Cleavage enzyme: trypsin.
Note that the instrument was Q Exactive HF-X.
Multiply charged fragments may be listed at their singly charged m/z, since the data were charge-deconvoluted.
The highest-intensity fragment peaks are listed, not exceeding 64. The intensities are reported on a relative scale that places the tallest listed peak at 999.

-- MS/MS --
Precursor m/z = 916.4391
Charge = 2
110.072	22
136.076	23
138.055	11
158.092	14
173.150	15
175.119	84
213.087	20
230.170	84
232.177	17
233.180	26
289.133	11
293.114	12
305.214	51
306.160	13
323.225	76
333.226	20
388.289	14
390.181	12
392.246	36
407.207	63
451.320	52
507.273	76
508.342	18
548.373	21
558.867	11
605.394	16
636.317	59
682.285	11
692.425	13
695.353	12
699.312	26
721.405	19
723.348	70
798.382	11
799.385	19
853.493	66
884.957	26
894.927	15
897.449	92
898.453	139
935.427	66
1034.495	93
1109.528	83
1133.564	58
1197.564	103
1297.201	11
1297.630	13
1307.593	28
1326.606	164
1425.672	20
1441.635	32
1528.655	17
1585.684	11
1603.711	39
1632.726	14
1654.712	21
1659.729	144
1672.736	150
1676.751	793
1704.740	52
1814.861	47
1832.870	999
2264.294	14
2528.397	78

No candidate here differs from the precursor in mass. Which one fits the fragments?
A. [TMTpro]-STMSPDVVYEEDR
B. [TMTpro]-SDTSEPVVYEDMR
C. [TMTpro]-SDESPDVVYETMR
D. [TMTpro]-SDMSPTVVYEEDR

Answer C: [TMTpro]-SDESPDVVYETMR.

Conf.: 99%
What each peak is: 175.119 y1, 306.160 y2, 407.207 y3, 699.312 y5, 798.382 y6, 897.449 y7, 1109.528 y9, 392.246 b1, 507.273 b2, 636.317 b3, 723.348 b4, 935.427 b6, 1034.495 b7, 1133.564 b8, 1425.672 b10, 158.092 y1-NH3, 289.133 y2-NH3, 390.181 y3-NH3, 682.285 y5-NH3, 1307.593 y11-H2O, 695.353 a4, 136.076 immonium Y, 305.214 tag ion